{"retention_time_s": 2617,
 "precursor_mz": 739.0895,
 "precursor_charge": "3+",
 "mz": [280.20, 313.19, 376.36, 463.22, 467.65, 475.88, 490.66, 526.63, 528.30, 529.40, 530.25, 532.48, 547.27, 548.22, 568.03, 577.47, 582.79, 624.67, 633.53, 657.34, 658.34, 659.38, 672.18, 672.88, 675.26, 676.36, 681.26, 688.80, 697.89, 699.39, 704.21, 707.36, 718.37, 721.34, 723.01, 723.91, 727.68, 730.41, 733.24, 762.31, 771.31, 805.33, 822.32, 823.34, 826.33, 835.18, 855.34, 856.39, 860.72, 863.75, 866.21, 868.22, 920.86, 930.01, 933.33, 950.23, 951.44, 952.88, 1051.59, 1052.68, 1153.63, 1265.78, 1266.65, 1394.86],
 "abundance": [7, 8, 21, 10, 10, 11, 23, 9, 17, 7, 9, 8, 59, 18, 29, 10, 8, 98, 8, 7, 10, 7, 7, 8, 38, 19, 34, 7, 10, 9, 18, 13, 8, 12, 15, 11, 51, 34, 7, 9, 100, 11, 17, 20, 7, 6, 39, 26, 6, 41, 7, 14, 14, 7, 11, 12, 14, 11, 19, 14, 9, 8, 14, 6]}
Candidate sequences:
1. [+229.1629]-VAQPETPVTLQFQGNK[+229.1629] (very high, 99%)
Elemental formula: C94[13C]8H165N23[15N]2O29 | Theoretical neutral mass: 2214.2414 Da | Matched intensity: 64% | Backbone bonds with an ion: 10 of 15 | Observed mass: 2214.247 Da | Residues the ladder does not order: V1-Q3, P4-T6, P7-V8
Assignments:
| m/z | ion |
|---|---|
| 376.36 | y(1) |
| 475.88 | y(6)(2+) |
| 526.63 | b(8)(2+) |
| 528.30 | b(3) |
| 529.40 | b(3) isotope |
| 530.25 | y(3)-17 |
| 532.48 | y(7)(2+) |
| 547.27 | y(3) |
| 548.22 | y(3) isotope |
| 568.03 | b(9)-18(2+) |
| 582.79 | y(8)(2+) |
| 624.67 | b(10)-18(2+) |
| 633.53 | b(10)(2+) |
| 657.34 | y(4)-18 |
| 658.34 | y(4)-17 |
| 675.26 | y(4) |
| 676.36 | y(4) isotope |
| 681.26 | y(10)(2+) |
| 697.89 | b(11)(2+) |
| 733.24 | p-18(3+) |
| 771.31 | b(12)(2+) |
| 805.33 | y(5)-17 |
| 822.32 | y(5) |
| 835.18 | b(13)(2+) |
| 855.34 | b(6) |
| 856.39 | b(6) isotope |
| 863.75 | b(14)(2+) |
| 920.86 | b(15)(2+) |
| 950.23 | y(6) |
| 1051.59 | b(8) |
| 1052.68 | b(8) isotope |
| 1265.78 | b(10) |

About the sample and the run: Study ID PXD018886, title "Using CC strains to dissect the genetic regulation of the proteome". Species: Mus musculus. Conditions of this sample: material: liver; strain: Collaborative Cross inbred strains (mixed); mixed: 10 Collaborative Cross mice of both sexes plus pooled reference channel. Digested with trypsin. Fragmentation was carried out by CID, with Orbitrap Fusion Lumos as the instrument. MS2 resolution: low (0.5 m/z tolerance).